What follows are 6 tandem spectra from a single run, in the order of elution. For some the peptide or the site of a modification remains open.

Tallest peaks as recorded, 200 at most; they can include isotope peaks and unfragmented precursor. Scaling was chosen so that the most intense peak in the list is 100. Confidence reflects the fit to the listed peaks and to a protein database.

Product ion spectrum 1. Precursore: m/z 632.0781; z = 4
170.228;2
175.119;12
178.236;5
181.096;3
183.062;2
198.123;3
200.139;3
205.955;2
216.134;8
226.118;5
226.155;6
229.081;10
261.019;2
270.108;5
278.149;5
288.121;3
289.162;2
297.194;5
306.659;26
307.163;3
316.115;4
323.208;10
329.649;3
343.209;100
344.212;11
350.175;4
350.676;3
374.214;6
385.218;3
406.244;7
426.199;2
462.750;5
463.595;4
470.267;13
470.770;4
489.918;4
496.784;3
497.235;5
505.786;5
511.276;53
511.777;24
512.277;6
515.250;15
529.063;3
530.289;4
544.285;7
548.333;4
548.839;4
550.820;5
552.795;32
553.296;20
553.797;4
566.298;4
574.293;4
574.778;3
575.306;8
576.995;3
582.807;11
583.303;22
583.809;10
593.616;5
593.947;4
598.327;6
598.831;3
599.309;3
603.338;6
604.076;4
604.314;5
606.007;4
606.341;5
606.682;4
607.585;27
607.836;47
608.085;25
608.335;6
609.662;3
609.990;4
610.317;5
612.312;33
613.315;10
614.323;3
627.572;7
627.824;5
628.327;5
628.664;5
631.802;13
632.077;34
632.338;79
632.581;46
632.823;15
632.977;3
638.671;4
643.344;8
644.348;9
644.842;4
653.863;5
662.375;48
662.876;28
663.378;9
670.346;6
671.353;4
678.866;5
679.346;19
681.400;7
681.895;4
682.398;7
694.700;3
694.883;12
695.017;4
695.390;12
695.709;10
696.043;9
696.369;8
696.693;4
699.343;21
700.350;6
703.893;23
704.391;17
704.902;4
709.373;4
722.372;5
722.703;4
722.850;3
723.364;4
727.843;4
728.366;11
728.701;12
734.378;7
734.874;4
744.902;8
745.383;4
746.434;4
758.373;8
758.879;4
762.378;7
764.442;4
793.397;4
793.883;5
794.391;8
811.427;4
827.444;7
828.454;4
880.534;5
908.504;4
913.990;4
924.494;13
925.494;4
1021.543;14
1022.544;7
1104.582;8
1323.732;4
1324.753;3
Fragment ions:
175.119 y1 +R
745.383 y20(3+)
728.366 b6
827.444 b7 +V
924.494 b8 +P
462.750 b8(2+)
1021.543 b9 +P
511.276 b9(2+)
653.863 b12(2+) +TIA
574.293 b5-NH3
1104.582 b10-H2O
552.795 b10-H2O(2+)
627.572 p-H2O(4+)
627.824 p-NH3(4+)
632.077 p(4+)
511.777 b9(2+) 13C
512.277 b9(2+) 13C2
553.296 b10-H2O(2+) 13C
553.797 b10-H2O(2+) 13C2
828.454 b7 13C
925.494 b8 13C
1022.544 b9 13C
Hits:
  YQVTVHVPPTIADDQTHFTVTR [0.85]
Formula: C113H173N31O35
Monoisotopic mass: 2524.2710 Da
Mass error: +4.8 ppm
Matched intensity: 19%

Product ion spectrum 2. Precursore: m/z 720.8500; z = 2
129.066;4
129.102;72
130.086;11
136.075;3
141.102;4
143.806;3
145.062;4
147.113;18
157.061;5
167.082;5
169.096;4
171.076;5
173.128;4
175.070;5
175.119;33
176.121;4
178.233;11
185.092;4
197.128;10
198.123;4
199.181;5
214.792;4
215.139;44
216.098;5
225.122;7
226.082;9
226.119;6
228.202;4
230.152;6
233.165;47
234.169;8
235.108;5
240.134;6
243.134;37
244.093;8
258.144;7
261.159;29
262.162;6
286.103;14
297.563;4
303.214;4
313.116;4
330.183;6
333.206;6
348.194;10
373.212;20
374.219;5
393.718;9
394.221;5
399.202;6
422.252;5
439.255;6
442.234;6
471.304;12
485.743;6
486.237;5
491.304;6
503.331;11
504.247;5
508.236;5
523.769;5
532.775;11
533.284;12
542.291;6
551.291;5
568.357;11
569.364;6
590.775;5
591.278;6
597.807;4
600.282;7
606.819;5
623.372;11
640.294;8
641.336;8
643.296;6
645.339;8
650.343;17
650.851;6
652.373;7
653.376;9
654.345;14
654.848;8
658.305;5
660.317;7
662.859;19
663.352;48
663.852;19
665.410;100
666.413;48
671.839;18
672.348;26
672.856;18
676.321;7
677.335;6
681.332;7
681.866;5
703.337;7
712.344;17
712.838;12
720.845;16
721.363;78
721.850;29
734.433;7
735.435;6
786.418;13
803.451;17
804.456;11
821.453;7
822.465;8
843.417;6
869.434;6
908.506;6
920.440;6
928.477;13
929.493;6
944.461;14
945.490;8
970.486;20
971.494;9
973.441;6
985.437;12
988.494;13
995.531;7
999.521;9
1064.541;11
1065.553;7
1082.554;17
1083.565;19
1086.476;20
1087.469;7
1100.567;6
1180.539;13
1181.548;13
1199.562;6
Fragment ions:
175.119 y1 +R
303.214 y2 +K
471.304 y4 +PA
568.357 y5 +P
665.410 y6 +P
333.206 y6(2+)
1180.539 y11
590.775 y11(2+)
261.159 b2 +LF
348.194 b3 +S
734.433 y7-H3PO4
821.453 y8-H3PO4
908.506 y9-H3PO4
995.531 y10-H3PO4
1082.554 y11-H3PO4
330.183 b3-H2O
504.247 b5-H2O
591.278 b6-H2O
233.165 a2
712.344 p-NH3(2+)
720.845 p(2+)
176.121 y1 13C
234.169 a2 13C
262.162 b2 13C
569.364 y5 13C
666.413 y6 13C
735.435 y7-H3PO4 13C
1083.565 y11-H3PO4 13C
1181.548 y11 13C
Hits:
  LFSSSSS[+79.9663]PPPAKR [0.90]
Formula: C60H98N17O22P
Monoisotopic mass: 1439.6810 Da
Mass error: +3.1 ppm
Matched intensity: 29%

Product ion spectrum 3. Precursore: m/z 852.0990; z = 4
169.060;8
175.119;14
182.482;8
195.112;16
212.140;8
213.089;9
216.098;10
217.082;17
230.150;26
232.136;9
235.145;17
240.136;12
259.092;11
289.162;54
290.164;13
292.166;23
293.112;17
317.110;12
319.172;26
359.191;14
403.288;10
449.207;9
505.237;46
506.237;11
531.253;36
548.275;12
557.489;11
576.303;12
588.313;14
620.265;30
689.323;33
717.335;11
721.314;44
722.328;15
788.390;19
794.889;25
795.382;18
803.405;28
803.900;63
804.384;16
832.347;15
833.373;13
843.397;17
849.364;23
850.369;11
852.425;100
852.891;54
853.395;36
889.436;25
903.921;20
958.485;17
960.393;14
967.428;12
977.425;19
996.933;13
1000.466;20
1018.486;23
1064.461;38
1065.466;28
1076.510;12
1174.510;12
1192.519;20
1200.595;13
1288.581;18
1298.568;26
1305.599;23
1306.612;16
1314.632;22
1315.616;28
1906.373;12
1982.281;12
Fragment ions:
175.119 y1 +R
232.136 y2 +G
289.162 y3 +G
505.237 y5 +TD
620.265 y6 +D
721.314 y7 +T
849.364 y8 +Q
977.425 y9 +Q
1064.461 y10 +S
1192.519 y11 +Q
1305.599 y12 +L
903.921 y16(2+)
230.150 b2 +TK
359.191 b3 +E
832.347 y8-NH3
960.393 y9-NH3
1174.510 y11-H2O
1288.581 y12-NH3
212.140 b2-H2O
804.384 b7-H3PO4
290.164 y3 13C
506.237 y5 13C
850.369 y8 13C
1065.466 y10 13C
1306.612 y12 13C
Hits:
  TKEYVS[+79.9663]NDATQS[+79.9663]DDEEKLQSQQTDTDGGR [0.40]
  TKEYVS[+79.9663]NDAT[+79.9663]QSDDEEKLQSQQTDTDGGR [0.35]
  TKEYVSNDAT[+79.9663]QS[+79.9663]DDEEKLQSQQTDTDGGR [0.10]
  TKEY[+79.9663]VS[+79.9663]NDATQSDDEEKLQSQQTDTDGGR [0.05]

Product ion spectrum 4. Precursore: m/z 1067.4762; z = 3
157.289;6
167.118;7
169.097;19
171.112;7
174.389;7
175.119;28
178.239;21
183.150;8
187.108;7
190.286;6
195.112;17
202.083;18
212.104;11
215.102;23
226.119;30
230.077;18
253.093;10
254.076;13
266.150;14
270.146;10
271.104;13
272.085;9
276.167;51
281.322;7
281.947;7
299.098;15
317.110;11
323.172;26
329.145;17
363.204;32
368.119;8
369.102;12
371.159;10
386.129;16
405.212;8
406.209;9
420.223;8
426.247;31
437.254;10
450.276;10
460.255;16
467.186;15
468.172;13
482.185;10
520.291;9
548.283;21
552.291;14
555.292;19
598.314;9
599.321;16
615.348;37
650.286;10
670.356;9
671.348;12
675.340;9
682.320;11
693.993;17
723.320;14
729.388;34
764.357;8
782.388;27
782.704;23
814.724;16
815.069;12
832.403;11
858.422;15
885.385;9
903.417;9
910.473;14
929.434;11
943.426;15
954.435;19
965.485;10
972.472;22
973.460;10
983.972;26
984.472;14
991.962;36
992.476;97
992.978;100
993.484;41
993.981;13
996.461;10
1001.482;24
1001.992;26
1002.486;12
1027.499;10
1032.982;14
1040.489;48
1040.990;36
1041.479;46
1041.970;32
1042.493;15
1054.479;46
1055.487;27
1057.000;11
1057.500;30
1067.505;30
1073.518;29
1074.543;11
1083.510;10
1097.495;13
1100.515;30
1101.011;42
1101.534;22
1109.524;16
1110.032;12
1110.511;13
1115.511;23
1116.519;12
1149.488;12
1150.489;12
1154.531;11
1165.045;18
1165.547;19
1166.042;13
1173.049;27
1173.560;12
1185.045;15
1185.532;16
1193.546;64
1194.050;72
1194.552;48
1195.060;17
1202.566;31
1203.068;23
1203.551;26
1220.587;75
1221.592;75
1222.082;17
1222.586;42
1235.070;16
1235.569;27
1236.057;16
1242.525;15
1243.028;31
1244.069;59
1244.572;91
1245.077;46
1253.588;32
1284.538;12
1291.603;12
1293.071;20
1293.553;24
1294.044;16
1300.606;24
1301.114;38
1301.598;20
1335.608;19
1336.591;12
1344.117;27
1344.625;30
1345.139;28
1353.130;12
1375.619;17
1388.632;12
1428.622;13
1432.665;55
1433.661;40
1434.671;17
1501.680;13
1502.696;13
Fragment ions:
175.119 y1 +R
276.167 y2 +T
405.212 y3 +E
615.348 y5 +PL
729.388 y6 +N
858.422 y7 +E
972.472 y8 +N
1073.518 y9 +T
1220.587 y10 +F
1335.608 y11 +D
1432.665 y12 +P
1149.488 y19(2+)
1242.525 y21(2+) +GE
1293.071 y22(2+) +T
215.102 b2 +VD
329.145 b3 +N
903.417 b9
598.314 y5-NH3
1202.566 y10-H2O
1203.551 y10-NH3
1501.680 y13-H3PO4
992.476 y17-H3PO4(2+)
1057.000 y18-H3PO4(2+)
1100.515 y19-H3PO4(2+)
1165.045 y20-H3PO4(2+)
1193.546 y21-H3PO4(2+)
1244.069 y22-H3PO4(2+)
1300.606 y23-H3PO4(2+)
1344.117 y24-H3PO4(2+)
885.385 b9-H2O
1428.622 b14-NH3
1284.538 b23-H2O(2+)
187.108 a2
202.083 int. NS
212.104 int. NP
226.119 int. PQ
230.077 int. DN
299.098 int. DNS-H2O
317.110 int. DNS
992.978 y17-H3PO4(2+) 13C
993.484 y17-H3PO4(2+) 13C2
993.981 y17-H3PO4(2+) 13C3
1101.011 y19-H3PO4(2+) 13C
1165.547 y20-H3PO4(2+) 13C
1166.042 y20-H3PO4(2+) 13C2
1194.050 y21-H3PO4(2+) 13C
1194.552 y21-H3PO4(2+) 13C2
1195.060 y21-H3PO4(2+) 13C3
1221.592 y10 13C
1222.586 y10 13C2
1243.028 y21(2+) 13C
1244.572 y22-H3PO4(2+) 13C
1245.077 y22-H3PO4(2+) 13C2
1301.114 y23-H3PO4(2+) 13C
1344.625 y24-H3PO4(2+) 13C
1433.661 y12 13C
1434.671 y12 13C2
Hits:
  VDNSSLTGESEPQTRS[+79.9663]PDFTNENPLETR [0.90]
  VDNSSLTGESEPQT[+79.9663]RSPDFTNENPLETR [0.05]
Formula: C128H203N38O56P
Monoisotopic mass: 3199.3943 Da
Mass error: +3.9 ppm
Matched intensity: 51%

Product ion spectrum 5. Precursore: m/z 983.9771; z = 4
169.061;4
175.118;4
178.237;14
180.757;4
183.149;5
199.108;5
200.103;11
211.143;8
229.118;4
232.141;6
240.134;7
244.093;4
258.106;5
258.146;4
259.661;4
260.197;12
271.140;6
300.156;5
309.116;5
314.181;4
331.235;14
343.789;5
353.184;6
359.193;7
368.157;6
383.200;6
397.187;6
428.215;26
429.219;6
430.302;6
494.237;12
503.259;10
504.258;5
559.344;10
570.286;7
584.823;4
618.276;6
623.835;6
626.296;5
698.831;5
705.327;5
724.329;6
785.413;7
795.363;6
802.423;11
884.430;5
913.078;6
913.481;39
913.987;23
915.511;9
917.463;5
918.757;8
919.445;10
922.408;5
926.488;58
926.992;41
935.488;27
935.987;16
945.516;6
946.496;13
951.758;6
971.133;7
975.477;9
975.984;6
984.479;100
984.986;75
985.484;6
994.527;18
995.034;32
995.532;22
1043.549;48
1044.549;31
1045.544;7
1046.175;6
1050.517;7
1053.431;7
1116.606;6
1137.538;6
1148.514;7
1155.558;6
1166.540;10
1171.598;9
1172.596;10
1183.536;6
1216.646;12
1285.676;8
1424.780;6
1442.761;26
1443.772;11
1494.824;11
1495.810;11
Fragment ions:
175.118 y1 +R
232.141 y2 +G
503.259 y5 +AAE
618.276 y6 +D
946.496 y9 +TKV
1043.549 y10 +P
1171.598 y11 +Q
1494.824 y14 +PLL
994.527 y20(2+)
200.103 b3 +GAA
271.140 b4 +A
570.286 b7 +ADL
504.258 y5 13C
995.034 y20(2+) 13C
995.532 y20(2+) 13C2
1044.549 y10 13C
1045.544 y10 13C2
1172.596 y11 13C
Hits:
  GAAAADLLSSS[+79.9663]PESQHGGTQPPGGGQPLLQPTKVDAAEGR [0.45]
  GAAAADLLS[+79.9663]SSPESQHGGTQPPGGGQPLLQPTKVDAAEGR [0.15]
  GAAAADLLSS[+79.9663]SPESQHGGTQPPGGGQPLLQPTKVDAAEGR [0.10]
  GAAAADLLSSSPES[+79.9663]QHGGTQPPGGGQPLLQPTKVDAAEGR [0.10]

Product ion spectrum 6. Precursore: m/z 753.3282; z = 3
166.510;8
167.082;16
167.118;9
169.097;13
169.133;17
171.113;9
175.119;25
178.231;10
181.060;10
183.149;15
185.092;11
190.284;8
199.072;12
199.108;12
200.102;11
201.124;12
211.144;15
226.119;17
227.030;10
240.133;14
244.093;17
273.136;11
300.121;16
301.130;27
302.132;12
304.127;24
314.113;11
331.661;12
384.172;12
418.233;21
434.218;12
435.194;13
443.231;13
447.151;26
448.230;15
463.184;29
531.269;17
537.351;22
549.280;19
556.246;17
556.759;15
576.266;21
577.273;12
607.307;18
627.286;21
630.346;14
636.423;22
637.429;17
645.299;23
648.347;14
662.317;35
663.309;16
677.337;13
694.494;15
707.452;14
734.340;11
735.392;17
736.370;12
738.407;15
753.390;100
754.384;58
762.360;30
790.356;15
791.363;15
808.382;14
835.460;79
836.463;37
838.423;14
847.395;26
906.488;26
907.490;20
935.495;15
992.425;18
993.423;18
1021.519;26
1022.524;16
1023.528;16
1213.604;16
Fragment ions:
738.407 y6
835.460 y7 +P
418.233 y7(2+)
906.488 y8 +A
1021.519 y9 +D
301.130 b2 +HY
645.299 b6
627.286 b6-H2O
790.356 b7-H2O
273.136 a2
300.121 int. PSD
463.184 int. PSDY
576.266 int. PSDYI
302.132 b2 13C
577.273 int. PSDYI 13C
791.363 b7-H2O 13C
836.463 y7 13C
907.490 y8 13C
1022.524 y9 13C
1023.528 y9 13C2
Hits:
  HYTVGSYDS[+79.9663]FDAPSDYIIK [0.65]
  HYTVGS[+79.9663]YDSFDAPSDYIIK [0.10]
  HYT[+79.9663]VGSYDSFDAPSDYIIK [0.10]
  HYTVGSY[+79.9663]DSFDAPSDYIIK [0.05]

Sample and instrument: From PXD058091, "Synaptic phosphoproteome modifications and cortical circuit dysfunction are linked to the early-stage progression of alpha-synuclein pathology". Origin (species): Mus musculus. The sample: strain: C57; material: sensorimotor cortex homogenate; treatment: monomeric alpha-synuclein (control); time: 3 months post-injection; extract: phosphopeptide enrichment (PolyMAC). The digest was prepared with trypsin. Instrument: Orbitrap Fusion Lumos; fragmentation: HCD.